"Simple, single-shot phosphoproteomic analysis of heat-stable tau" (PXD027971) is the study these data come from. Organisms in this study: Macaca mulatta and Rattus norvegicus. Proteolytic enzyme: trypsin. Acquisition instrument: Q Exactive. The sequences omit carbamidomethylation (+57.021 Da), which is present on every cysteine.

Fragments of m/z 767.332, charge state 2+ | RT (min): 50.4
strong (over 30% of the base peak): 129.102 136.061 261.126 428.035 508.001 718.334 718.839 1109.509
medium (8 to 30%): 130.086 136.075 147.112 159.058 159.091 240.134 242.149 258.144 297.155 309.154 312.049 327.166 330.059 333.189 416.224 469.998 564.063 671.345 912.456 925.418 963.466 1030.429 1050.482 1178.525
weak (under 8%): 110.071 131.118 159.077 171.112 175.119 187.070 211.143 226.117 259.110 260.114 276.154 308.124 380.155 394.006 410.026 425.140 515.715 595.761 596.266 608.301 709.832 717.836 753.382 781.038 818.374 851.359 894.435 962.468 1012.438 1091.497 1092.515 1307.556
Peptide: KES[+79.9663]PSSTESSTWK
Match confidence: 90%
Could also be: none close
Monoisotopic mass: 1532.6396 Da
Matched intensity: 36%
Cleavages seen: 6 of 12
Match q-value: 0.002
Observed mass: 1532.649 Da
Identified fragments:
y_1: 147.112
y_2: 333.189
y_5: 608.301
y_8: 925.418
y_10: 1109.509
b_2: 258.144
b_3: 425.140
y_1-H2O: 129.102
y_1-NH3: 130.086
y_3-H2O: 416.224
y_10-H2O: 1091.497
y_11-H3PO4: 1178.525
y_12-H3PO4: 1307.556
b_2-H2O: 240.134
b_3-H3PO4: 327.166
p-H3PO4²⁺: 718.334
imm. W: 159.091
p-H3PO4²⁺ iso1: 718.839